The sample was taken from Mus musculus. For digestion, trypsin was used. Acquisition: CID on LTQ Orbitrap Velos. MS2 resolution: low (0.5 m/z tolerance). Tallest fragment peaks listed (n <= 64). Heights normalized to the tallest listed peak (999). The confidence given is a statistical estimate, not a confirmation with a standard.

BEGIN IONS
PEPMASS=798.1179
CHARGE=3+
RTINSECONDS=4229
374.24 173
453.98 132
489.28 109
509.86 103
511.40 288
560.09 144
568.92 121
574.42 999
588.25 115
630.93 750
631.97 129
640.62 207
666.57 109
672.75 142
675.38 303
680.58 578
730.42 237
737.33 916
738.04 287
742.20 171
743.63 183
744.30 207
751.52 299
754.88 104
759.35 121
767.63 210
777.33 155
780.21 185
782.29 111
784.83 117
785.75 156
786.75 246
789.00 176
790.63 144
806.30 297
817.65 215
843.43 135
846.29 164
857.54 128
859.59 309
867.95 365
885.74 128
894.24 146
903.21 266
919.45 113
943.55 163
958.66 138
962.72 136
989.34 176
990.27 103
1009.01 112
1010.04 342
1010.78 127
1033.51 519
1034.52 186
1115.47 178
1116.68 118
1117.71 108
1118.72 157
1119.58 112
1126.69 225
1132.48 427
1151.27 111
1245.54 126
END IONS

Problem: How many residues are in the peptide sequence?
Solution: Residue count: 18.

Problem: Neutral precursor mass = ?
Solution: The expression (m/z − 1.00728) × 3 evaluates to 2391.332 Da.

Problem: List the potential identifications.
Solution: [TMT6plex]-K[TMT6plex]SSTVGEIVNLMSVDAQR (prob. 99%)

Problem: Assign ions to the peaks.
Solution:
ion	m/z
b(7)++	574.42
b(10)++	737.33
b(8)++	630.93
b(9)++	680.58
y(9)+	1033.51
y(10)+	1132.48
b(15)++	1010.04
b(12)++	859.59
y(6)+	675.38
y(7)+	806.30
b(13)++	903.21
y(9)+ isotope	1034.52
y(3)+	374.24
b(5)-H2O+ or b(14)-H2O++	943.55
y(11)+	1245.54
y(5)+	588.25
y(8)+	919.45
y(4)+	489.28
b(6)++	509.86

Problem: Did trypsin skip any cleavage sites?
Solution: 1, namely after K1.